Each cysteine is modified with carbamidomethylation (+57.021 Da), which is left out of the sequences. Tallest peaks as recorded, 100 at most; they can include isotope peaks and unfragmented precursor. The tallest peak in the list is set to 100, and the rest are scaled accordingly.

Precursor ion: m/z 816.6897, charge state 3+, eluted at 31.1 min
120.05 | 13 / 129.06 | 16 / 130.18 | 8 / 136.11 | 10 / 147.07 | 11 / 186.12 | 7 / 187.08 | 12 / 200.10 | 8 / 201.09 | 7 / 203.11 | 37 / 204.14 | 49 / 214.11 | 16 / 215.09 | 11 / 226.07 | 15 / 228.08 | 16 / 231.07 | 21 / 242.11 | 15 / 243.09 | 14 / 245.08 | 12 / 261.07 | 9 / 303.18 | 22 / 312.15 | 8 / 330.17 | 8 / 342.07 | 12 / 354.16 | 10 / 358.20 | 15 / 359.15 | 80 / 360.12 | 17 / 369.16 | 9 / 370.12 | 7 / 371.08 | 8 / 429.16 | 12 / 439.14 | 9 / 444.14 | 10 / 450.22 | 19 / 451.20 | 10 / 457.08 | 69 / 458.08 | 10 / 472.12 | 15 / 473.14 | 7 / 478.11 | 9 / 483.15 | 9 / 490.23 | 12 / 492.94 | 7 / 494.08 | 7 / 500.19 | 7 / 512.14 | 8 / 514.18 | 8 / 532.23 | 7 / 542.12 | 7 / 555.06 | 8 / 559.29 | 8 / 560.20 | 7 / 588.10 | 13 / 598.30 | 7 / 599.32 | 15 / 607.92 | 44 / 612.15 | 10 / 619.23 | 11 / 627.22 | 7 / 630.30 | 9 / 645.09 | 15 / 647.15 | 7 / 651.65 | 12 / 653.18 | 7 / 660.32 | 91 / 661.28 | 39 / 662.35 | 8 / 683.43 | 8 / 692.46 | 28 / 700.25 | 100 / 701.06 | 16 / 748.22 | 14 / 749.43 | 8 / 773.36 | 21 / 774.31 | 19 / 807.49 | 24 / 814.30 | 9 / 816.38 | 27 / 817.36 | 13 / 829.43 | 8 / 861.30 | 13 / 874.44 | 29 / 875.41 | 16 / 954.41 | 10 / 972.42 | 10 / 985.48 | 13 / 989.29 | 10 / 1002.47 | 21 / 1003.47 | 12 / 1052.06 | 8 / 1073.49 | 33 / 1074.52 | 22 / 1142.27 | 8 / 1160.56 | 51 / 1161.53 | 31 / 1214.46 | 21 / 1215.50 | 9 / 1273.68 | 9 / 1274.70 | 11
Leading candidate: (pyro)-QTEDMGELESMPQQLEETQNK - very strong
Modifications: cyclisation to pyroglutamate on the N-terminus
Monoisotopic mass: 2447.0468 Da
Precursor error: +0.2 ppm
Bonds covered: 13 of 20
Protein: Protein claret segregational (ncd, P20480)
Protein positions: 216-236
Species: Drosophila melanogaster
Precursor neutral mass: 2447.047 Da
Stretches of unproven order: Q1-E3, E7-M11, T18-Q19
Fragment assignments:
y1 147.07
y2 261.07
y4 490.23
y5 619.23
y6 748.22
y7 861.30
y8 989.29
y9++ 559.29
y10 1214.46
y10++ 607.92
b3 342.07
b4 457.08
b5 588.10
b6 645.09
y1-H2O 129.06
y3-H2O 371.08
y4-H2O 472.12
y8-NH3 972.42
b4-H2O 439.14
b6-H2O 627.22
b4 isotope 458.08
y10 isotope 1215.50

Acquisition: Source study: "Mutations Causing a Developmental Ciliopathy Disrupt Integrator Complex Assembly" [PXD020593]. Species listed for the study: Drosophila melanogaster and Homo sapiens. Peptides were generated by digestion with trypsin. The data come from Orbitrap Fusion. Fragment tolerance: 0.5 m/z.